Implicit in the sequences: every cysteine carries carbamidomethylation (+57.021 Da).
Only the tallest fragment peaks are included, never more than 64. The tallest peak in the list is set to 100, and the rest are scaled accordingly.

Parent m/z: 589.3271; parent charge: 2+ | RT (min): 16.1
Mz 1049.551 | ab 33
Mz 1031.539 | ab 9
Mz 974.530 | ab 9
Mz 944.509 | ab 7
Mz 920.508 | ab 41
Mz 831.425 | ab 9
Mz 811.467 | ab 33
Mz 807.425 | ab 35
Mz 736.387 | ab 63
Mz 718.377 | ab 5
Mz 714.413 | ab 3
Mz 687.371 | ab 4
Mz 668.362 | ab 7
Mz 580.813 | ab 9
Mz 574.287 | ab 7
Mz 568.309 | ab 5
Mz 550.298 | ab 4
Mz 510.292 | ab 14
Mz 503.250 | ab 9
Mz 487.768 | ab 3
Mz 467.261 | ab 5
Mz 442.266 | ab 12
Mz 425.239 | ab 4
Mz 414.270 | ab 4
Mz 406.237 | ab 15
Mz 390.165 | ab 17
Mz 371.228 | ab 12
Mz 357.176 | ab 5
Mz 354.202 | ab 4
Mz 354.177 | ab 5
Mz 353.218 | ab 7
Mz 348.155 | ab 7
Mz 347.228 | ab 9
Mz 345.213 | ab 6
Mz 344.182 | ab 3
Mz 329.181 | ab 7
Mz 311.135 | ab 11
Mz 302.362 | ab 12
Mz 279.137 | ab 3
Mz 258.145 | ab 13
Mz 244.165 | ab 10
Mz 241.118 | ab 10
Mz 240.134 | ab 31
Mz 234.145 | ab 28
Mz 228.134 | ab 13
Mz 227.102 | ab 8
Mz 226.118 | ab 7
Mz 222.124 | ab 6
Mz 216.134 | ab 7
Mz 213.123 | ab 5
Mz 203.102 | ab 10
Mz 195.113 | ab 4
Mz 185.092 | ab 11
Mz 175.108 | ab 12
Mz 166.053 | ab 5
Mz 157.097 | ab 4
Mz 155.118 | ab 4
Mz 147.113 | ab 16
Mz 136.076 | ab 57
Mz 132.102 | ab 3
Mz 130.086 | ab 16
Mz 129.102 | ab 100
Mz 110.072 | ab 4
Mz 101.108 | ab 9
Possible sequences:
1) KEIAPEYLSK: 99%
PTMs: none
Chemical formula: C54H88N12O17
Precursor mass error: +0.5 ppm
Explained intensity: 71%
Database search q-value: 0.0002
Peak identities:
Mz 1049.551 | ab 33 | id y9
Mz 1031.539 | ab 9 | id b9
Mz 974.530 | ab 9 | id n/a
Mz 944.509 | ab 7 | id b8
Mz 920.508 | ab 41 | id y8
Mz 831.425 | ab 9 | id b7
Mz 811.467 | ab 33 | id n/a
Mz 807.425 | ab 35 | id y7
Mz 736.387 | ab 63 | id y6
Mz 718.377 | ab 5 | id y6-H2O
Mz 714.413 | ab 3 | id n/a
Mz 687.371 | ab 4 | id n/a
Mz 668.362 | ab 7 | id b6
Mz 580.813 | ab 9 | id precursor-NH3(2+)
Mz 574.287 | ab 7 | id n/a
Mz 568.309 | ab 5 | id n/a
Mz 550.298 | ab 4 | id n/a
Mz 510.292 | ab 14 | id y4
Mz 503.250 | ab 9 | id internal PEYL
Mz 487.768 | ab 3 | id n/a
Mz 467.261 | ab 5 | id n/a
Mz 442.266 | ab 12 | id b4
Mz 425.239 | ab 4 | id b4-NH3
Mz 414.270 | ab 4 | id a4
Mz 406.237 | ab 15 | id n/a
Mz 390.165 | ab 17 | id internal PEY
Mz 371.228 | ab 12 | id b3
Mz 357.176 | ab 5 | id n/a
Mz 354.202 | ab 4 | id b3-NH3
Mz 354.177 | ab 5 | id n/a
Mz 353.218 | ab 7 | id b3-H2O
Mz 348.155 | ab 7 | id n/a
Mz 347.228 | ab 9 | id y3
Mz 345.213 | ab 6 | id n/a
Mz 344.182 | ab 3 | id n/a
Mz 329.181 | ab 7 | id n/a
Mz 311.135 | ab 11 | id n/a
Mz 302.362 | ab 12 | id n/a
Mz 279.137 | ab 3 | id n/a
Mz 258.145 | ab 13 | id b2
Mz 244.165 | ab 10 | id n/a
Mz 241.118 | ab 10 | id b2-NH3
Mz 240.134 | ab 31 | id b2-H2O
Mz 234.145 | ab 28 | id y2
Mz 228.134 | ab 13 | id n/a
Mz 227.102 | ab 8 | id internal PE
Mz 226.118 | ab 7 | id n/a
Mz 222.124 | ab 6 | id n/a
Mz 216.134 | ab 7 | id y2-H2O
Mz 213.123 | ab 5 | id n/a
Mz 203.102 | ab 10 | id n/a
Mz 195.113 | ab 4 | id n/a
Mz 185.092 | ab 11 | id n/a
Mz 175.108 | ab 12 | id n/a
Mz 166.053 | ab 5 | id n/a
Mz 157.097 | ab 4 | id n/a
Mz 155.118 | ab 4 | id n/a
Mz 147.113 | ab 16 | id y1
Mz 136.076 | ab 57 | id imm. Y
Mz 132.102 | ab 3 | id n/a
Mz 130.086 | ab 16 | id y1-NH3
Mz 129.102 | ab 100 | id y1-H2O
Mz 110.072 | ab 4 | id n/a
Mz 101.108 | ab 9 | id a1

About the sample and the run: The sample under study is from Legionella pneumophila. Enzyme: trypsin. Acquisition: HCD on Q Exactive.